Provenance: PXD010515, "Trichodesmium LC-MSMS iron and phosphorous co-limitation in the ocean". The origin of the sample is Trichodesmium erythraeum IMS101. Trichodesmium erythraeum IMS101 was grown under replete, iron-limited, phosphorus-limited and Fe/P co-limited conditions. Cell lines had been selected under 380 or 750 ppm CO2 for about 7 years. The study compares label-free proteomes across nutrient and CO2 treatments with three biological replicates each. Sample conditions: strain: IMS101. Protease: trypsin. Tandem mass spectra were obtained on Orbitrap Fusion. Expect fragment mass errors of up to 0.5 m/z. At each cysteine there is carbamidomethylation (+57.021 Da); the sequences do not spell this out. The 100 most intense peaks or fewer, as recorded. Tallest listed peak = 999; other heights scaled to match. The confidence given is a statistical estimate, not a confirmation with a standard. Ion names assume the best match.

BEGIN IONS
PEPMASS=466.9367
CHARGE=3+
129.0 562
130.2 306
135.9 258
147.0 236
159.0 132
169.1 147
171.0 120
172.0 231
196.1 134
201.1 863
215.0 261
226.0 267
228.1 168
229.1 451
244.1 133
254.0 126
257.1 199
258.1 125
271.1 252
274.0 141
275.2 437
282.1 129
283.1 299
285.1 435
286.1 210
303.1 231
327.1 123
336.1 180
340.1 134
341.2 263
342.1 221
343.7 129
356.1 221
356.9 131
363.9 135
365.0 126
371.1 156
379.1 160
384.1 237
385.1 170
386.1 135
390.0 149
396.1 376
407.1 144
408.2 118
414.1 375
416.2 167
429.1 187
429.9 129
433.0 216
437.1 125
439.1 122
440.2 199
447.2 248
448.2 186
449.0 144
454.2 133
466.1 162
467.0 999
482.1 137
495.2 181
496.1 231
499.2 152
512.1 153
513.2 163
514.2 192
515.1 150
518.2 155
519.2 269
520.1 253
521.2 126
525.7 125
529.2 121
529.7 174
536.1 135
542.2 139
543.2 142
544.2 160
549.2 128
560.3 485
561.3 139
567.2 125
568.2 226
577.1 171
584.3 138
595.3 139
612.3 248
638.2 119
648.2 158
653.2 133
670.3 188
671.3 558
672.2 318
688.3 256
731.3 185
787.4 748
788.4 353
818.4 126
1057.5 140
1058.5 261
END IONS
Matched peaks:
m/z 147.0: y1
m/z 275.2: y2
m/z 447.2: y4
m/z 560.3: y5
m/z 688.3: y6
m/z 787.4: y7
m/z 1057.5: y10
m/z 529.2: y10^2+
m/z 229.1: b2
m/z 513.2: b5
m/z 612.3: b6
m/z 356.1: b7^2+
m/z 129.0: y1-H2O
m/z 542.2: y5-H2O
m/z 495.2: b5-H2O
m/z 201.1: a2
m/z 561.3: y5 13C
m/z 788.4: y7 13C
Candidate: VELGNVVQIGDKK
Assignment confidence: almost certain, 99%
Modified residues: none; Calculated mass: 1397.7878 Da; Matched intensity: 27%; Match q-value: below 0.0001; Source protein: Glycine cleavage T protein (Aminomethyl transferase) (Tery_4696, Q10VR5); Position in protein: 284-296; Observed mass: 1397.788 Da; Residues whose order the peaks leave open: V1-E2, G4-N5, G10-D11